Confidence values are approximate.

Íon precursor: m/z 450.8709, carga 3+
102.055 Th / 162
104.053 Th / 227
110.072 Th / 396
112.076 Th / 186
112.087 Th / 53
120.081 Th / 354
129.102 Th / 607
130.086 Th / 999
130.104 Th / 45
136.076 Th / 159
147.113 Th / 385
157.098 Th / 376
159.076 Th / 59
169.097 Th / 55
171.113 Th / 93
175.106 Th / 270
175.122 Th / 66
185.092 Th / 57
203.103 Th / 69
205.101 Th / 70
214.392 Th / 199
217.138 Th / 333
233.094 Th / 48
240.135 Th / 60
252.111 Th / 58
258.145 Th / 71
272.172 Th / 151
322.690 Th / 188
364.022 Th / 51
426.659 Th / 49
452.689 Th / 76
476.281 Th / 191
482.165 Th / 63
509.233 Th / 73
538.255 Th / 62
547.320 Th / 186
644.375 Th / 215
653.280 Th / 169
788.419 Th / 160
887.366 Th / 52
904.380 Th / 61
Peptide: TTMINHDDFQ[+0.9840]K
Reliability: strong
Mods: deamidation on Q10 | Molecular formula: C57H87N15O21S | Mass error: -1.0 ppm | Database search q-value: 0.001
Explained peaks: y1 +K at 147.113, y4 +DFQ[+0.9840] at 538.255, y5 +D at 653.280, y7 +NH at 904.380, y7^2 at 452.689, y8^2 +I at 509.233, b2 +TT at 203.103, y1-18 at 129.102, y1-17 at 130.086, y2-18 at 258.145, y7-17 at 887.366, b2-18 at 185.092, a2 at 175.106, int(TM-28) at 205.101, int(TM) at 233.094, int(NH) at 252.111, int(NHDD) at 482.165, immonium M at 104.053, immonium H at 110.072, immonium F at 120.081, y1-18+i at 130.104

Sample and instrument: Species: Dreissena polymorpha. The study looks for immune proteins of the zebra mussel Dreissena polymorpha by exposing pooled hemolymph ex vivo for 4 h to the protozoan Cryptosporidium parvum or to RNA poly I:C (a virus mimic), against unexposed controls. Hemocytes and plasma were analysed separately by label-free shotgun proteomics, with five replicates per condition and compartment. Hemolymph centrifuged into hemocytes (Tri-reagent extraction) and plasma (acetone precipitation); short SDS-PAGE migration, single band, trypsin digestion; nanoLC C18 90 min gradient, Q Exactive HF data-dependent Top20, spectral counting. enzyme=trypsin. Instrument for these spectra: Q Exactive HF.